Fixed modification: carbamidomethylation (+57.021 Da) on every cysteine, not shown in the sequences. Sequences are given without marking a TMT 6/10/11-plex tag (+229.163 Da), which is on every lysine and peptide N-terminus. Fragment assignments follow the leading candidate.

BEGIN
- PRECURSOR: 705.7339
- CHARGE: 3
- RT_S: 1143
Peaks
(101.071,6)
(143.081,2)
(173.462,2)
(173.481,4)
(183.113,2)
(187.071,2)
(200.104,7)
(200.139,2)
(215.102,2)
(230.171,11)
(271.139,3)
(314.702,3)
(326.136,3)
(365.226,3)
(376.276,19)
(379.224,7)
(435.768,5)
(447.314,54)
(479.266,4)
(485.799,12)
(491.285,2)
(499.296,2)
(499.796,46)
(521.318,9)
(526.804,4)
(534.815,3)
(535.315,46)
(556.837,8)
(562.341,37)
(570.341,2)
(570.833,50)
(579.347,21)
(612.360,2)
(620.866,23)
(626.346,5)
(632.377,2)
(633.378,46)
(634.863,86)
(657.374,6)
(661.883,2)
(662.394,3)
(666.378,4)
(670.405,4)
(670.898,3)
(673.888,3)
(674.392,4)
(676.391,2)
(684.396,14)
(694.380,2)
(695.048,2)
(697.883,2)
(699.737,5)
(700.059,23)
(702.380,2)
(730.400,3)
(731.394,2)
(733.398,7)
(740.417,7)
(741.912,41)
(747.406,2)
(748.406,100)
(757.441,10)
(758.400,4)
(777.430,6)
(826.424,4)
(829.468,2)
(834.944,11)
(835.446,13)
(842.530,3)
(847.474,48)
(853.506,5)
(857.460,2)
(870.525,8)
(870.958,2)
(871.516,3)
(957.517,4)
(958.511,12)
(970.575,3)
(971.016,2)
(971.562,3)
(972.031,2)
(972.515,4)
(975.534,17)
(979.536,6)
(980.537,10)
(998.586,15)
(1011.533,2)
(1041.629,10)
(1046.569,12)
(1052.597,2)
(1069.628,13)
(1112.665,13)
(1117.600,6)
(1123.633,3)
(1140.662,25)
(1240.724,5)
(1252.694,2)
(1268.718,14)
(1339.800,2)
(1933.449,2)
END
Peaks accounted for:
376.28 y1 +K
447.31 y2 +A
562.34 y3 +D
633.38 y4 +A
748.41 y5 +D
847.47 y6 +V
975.53 y7 +Q
1046.57 y8 +A
1117.60 y9 +A
314.70 b3^2 +RLE
757.44 b4 +E
379.22 b4^2
870.53 b5 +L
435.77 b5^2
998.59 b6 +Q
499.80 b6^2
1069.63 b7 +A
535.32 b7^2
1140.66 b8 +A
570.83 b8^2
1268.72 b9 +Q
634.86 b9^2
684.40 b10^2 +V
741.91 b11^2 +D
777.43 b12^2 +A
834.94 b13^2 +D
730.40 y5-H2O
829.47 y6-H2O
957.52 y7-H2O
958.51 y7-NH3
479.27 y7-H2O^2
740.42 b4-NH3
853.51 b5-NH3
491.29 b6-NH3^2
1052.60 b7-NH3
526.80 b7-NH3^2
1123.63 b8-NH3
626.35 b9-NH3^2
733.40 b11-NH3^2
826.42 b13-NH3^2
842.53 a5
1041.63 a7
1112.67 a8
1240.72 a9
699.74 parent-H2O^3
700.06 parent-NH3^3
143.08 internal AA
187.07 internal DA
200.10 internal QA
215.10 internal VD
271.14 internal QAA
101.07 imm Q
230.17 intact tag
835.45 b13^2 isotope
Rank 1: RLEELQAAQVDADAK
Probability correct: 99%
PTMs: only the fixed ones
Monoisotopic mass: 2114.1737 Da
Error: +2.9 ppm
Intensity explained: 83%
Bond coverage: 12 of 14
Measured neutral mass: 2114.180 Da

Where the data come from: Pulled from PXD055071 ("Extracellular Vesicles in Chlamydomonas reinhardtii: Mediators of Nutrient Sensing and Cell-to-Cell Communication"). Organism: Chlamydomonas reinhardtii. Recorded for this sample: material: extracellular vesicles from culture medium. Digestion: trypsin. Instrument used: Orbitrap Fusion. Fragmentation used: HCD.